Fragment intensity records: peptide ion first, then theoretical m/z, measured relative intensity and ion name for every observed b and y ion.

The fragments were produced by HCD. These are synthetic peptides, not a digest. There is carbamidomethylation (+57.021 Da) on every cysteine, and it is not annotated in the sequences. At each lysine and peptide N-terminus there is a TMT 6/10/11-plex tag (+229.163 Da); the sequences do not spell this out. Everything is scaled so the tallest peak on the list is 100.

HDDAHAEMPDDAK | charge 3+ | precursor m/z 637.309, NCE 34
367.229: 2 [b1]
376.276: 7 [y1]
387.713: 18 [y5++]
403.193: 49 [b5++]
438.712: 35 [b6++]
447.313: 20 [y2]
453.234: 5 [y6++]
482.256: 4 [b2]
503.233: 100 [b7++]
562.340: 14 [y3]
568.753: 19 [b8++]
597.283: 19 [b3]
617.280: 1 [b9++]
621.803: 1 [y9++]
657.321: 1 [y10++]
668.320: 20 [b4]
677.367: 10 [y4]
732.307: 2 [b11++]
774.419: 67 [y5]
805.379: 5 [b5]
876.416: 2 [b6]
905.460: 11 [y6]
1005.459: 5 [b7]
1034.503: 6 [y7]
1105.540: 4 [y8]
1136.499: 3 [b8]

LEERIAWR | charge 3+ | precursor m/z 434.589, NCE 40
175.119: 100 [y1]
343.254: 54 [b1]
351.214: 19 [y5++]
361.198: 28 [y2]
379.224: 39 [b4++]
415.735: 31 [y6++]
432.235: 78 [y3]
435.766: 8 [b5++]
471.285: 10 [b6++]
472.297: 65 [b2]
480.257: 5 [y7++]
545.319: 45 [y4]
601.339: 28 [b3]

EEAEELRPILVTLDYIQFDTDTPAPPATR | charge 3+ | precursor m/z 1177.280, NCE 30
541.309: 25 [y5]
709.399: 38 [y7]
810.447: 75 [y8]
817.378: 12 [b5]
919.509: 100 [b14++]
1001.041: 38 [b15++]
1026.521: 25 [y10]
1057.583: 38 [b16++]
1121.612: 38 [b17++]
1141.548: 25 [y11]
1195.146: 12 [b18++]
1252.660: 38 [b19++]
1288.617: 25 [y12]
1357.232: 12 [y24++]
1360.697: 50 [b21++]
1416.675: 12 [y13]
1495.266: 12 [b24++]
1692.823: 12 [y15]

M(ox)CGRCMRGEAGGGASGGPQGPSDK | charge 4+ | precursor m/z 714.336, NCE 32
338.197: 66 [y4++]
366.708: 25 [y5++]
376.276: 30 [y1]
479.264: 37 [y7++]
491.303: 29 [y2]
507.775: 8 [y8++]
578.335: 39 [y3]
614.267: 8 [b16+++]
633.274: 43 [b17+++]
665.625: 10 [b18+++]
675.387: 92 [y4]
708.312: 72 [b19+++]
727.319: 62 [b20+++]
732.409: 89 [y5]
759.670: 5 [b21+++]
827.023: 5 [b23+++]
848.871: 6 [b14++]
860.468: 8 [y6]
892.387: 12 [b15++]
920.897: 22 [b16++]
949.408: 100 [b17++]
1061.964: 34 [b19++]
1090.474: 26 [b20++]

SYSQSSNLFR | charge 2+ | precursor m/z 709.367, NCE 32
175.119: 100 [y1]
317.202: 36 [b1]
480.266: 23 [b2]
567.298: 21 [b3]
636.346: 9 [y5]
695.356: 26 [b4]
723.378: 16 [y6]
782.388: 18 [b5]
869.420: 21 [b6]
938.469: 31 [y8]
983.463: 60 [b7]
1096.547: 32 [b8]
1101.532: 32 [y9]
1243.616: 30 [b9]